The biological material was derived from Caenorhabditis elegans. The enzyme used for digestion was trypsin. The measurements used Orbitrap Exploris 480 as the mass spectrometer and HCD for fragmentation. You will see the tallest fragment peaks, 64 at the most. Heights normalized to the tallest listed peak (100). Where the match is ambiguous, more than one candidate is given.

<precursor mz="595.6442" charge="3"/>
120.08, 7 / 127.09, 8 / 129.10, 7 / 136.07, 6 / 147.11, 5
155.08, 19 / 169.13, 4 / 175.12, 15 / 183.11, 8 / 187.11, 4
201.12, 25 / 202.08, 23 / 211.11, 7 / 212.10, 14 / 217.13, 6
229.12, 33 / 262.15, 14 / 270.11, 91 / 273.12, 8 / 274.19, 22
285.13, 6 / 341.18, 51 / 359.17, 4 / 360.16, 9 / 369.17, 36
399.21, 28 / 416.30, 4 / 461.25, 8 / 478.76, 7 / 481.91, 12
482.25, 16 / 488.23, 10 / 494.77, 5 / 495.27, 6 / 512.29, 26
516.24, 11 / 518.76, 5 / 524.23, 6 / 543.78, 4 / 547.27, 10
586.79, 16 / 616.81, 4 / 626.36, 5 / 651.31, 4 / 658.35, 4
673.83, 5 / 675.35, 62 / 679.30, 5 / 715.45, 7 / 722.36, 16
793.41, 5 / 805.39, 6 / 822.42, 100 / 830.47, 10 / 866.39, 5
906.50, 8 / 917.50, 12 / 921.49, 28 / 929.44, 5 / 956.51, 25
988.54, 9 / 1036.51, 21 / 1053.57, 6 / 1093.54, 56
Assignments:
120.08 → Imm-F
175.12 → y1
201.12 → a2
211.11 → b2-H2O
229.12 → b2
274.19 → y2
478.76 → y8^2
481.91 → y12^3
482.25 → y12^3 13C
616.81 → y10^2
673.83 → y11^2
722.36 → y12^2
956.51 → y8
First choice: EVIPNFEPQDVKDVR [99%]
Mods: none
Molecular formula: C79H125N21O26
Mass error: +0.2 ppm
Share of listed intensity explained: 19%
Backbone bonds with an ion: 7 of 14
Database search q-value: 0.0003
From protein: DNA replication licensing factor MCM3 (mcm-3, Q9XVR7)
Position in protein: 276-290
Protein's organism: Caenorhabditis elegans
Precursor neutral mass: 1783.911 Da